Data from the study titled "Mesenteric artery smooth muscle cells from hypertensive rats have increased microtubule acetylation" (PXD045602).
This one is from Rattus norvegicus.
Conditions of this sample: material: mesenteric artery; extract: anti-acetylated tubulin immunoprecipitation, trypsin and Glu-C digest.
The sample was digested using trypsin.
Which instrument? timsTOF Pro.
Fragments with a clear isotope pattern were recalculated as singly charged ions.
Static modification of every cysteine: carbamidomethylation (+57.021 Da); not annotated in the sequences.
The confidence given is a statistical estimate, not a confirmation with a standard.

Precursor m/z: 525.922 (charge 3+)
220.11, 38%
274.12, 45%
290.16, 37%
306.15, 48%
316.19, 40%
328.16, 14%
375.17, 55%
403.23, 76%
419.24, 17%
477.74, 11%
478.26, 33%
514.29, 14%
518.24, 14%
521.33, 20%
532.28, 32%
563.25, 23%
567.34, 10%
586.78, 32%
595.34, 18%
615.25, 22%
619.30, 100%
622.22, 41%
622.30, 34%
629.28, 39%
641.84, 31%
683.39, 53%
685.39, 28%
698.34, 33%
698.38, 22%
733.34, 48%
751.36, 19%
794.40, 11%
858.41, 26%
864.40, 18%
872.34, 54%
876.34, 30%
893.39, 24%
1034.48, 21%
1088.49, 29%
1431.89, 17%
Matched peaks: {"403.23": "y3", "532.28": "y4", "619.30": "y5", "683.39": "b6", "698.34": "y12-NH3(2+)", "733.34": "y6", "876.34": "y7-NH3", "893.39": "y7", "1088.49": "y9-NH3"}
Peptide call: YAVHVLCNSEDIR (90%)
Modifications: only the fixed ones
Calculated mass: 1574.7511 Da
Explained intensity: 33%
Cleavages seen: 5 of 12
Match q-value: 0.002
From protein: Filamin A (Flna, A0A8I5ZV49)
Protein positions: 643-655
Taxon: Rattus norvegicus
Residues the ladder does not order: Y1-L6, D11-R13